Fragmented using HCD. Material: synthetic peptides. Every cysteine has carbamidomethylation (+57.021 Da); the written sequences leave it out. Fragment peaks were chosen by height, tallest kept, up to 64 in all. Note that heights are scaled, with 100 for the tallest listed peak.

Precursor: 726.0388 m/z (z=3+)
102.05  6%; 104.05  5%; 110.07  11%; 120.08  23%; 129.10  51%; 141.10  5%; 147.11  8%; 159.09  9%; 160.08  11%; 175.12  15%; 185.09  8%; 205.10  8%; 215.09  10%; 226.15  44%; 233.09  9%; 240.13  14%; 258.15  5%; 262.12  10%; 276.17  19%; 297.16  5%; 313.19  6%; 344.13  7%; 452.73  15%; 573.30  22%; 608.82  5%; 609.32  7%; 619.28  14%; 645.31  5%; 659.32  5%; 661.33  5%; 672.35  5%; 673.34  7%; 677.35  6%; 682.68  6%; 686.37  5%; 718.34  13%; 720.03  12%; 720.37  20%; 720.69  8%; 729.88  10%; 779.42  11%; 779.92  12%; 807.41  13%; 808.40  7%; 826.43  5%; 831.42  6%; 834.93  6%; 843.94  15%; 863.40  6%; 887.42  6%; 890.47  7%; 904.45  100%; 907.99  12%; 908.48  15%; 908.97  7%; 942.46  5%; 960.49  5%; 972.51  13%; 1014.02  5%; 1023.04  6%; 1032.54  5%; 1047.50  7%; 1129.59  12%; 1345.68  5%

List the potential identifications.
MTEKEVLESPKPSFPAETR
Reliability: 99%

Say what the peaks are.
175.12 [y1]; 276.17 [y2]; 573.30 [y5]; 720.37 [y6]; 807.41 [y7]; 904.45 [y8]; 452.73 [y8++]; 1032.54 [y9]; 1129.59 [y10]; 608.82 [y11++]; 1345.68 [y12]; 673.34 [y12++]; 729.88 [y13++]; 779.42 [y14++]; 843.94 [y15++]; 907.99 [y16++]; 972.51 [y17++]; 1023.04 [y18++]; 233.09 [b2]; 619.28 [b5]; 718.34 [b6]; 831.42 [b7]; 1047.50 [b9]; 887.42 [y8-NH3]; 834.93 [y15-H2O++]; 1014.02 [y18-H2O++]; 215.09 [b2-H2O]; 344.13 [b3-H2O]; 942.46 [b8-H2O]; 205.10 [a2]; 720.03 [prec-H2O+++]; 185.09 [SP internal]; 226.15 [PK internal]; 240.13 [EK-H2O internal]; 258.15 [EK internal]; 313.19 [SPK internal]; 102.05 [immonium E]; 104.05 [immonium M]; 120.08 [immonium F]; 609.32 [y11++ iso1]; 779.92 [y14++ iso1]; 908.48 [y16++ iso1]

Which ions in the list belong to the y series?
y1, y2, y5, y6, y7, y8, y9, y10, y11, y12, y13, y14, y15, y16, y17 and y18.

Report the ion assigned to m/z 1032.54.
m/z 1032.54 is y9: the last 9 residues (KPSFPAETR), charge 1+.

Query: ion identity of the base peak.
m/z 904.45 is identified as y8, representing the last 8 residues (PSFPAETR), charge 1+.

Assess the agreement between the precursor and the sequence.
Error in ppm: +2.9 (calculated m/z 726.0367).